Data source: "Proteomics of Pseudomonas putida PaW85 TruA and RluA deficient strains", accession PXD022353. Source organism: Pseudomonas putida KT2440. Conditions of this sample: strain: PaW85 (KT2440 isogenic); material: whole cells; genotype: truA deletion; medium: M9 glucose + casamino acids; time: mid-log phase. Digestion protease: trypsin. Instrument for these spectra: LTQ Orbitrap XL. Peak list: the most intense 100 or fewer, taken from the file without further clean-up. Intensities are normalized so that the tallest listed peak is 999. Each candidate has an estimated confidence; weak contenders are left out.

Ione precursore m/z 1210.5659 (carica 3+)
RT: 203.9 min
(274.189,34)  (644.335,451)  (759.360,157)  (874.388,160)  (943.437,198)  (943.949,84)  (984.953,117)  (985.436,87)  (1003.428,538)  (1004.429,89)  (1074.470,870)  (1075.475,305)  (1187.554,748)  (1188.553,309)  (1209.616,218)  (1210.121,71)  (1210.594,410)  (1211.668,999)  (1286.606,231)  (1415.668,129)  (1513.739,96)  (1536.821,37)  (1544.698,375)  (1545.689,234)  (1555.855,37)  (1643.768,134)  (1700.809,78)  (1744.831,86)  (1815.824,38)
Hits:
* LLAQEEEAERGSNC(+57.02)LNATVEEVLAEDDGPSEVR | 90%
Modifications: carbamidomethylation on C14 | Theoretical neutral mass: 3628.6799 Da | Matched intensity: 73% | Backbone bonds with an ion: 13 of 32 | Taxon: Pseudomonas putida | Order taken from the database: L1-L15, N16-A17, G28-E31, V32-R33
Fragment ions:
m/z 274.189: y2+
m/z 644.335: y6+
m/z 759.360: y7+
m/z 874.388: y8+
m/z 1003.428: y9+
m/z 1074.470: y10+
m/z 1187.554: y11+
m/z 1286.606: y12+
m/z 1415.668: y13+
m/z 1544.698: y14+
m/z 1643.768: y15+
m/z 1744.831: y16+
m/z 1700.809: b15+
m/z 943.437: b17++
m/z 985.436: y9-H2O+
m/z 984.953: b18-H2O++
m/z 1004.429: y9+ iso1
m/z 1075.475: y10+ iso1
m/z 1188.553: y11+ iso1
m/z 1545.689: y14+ iso1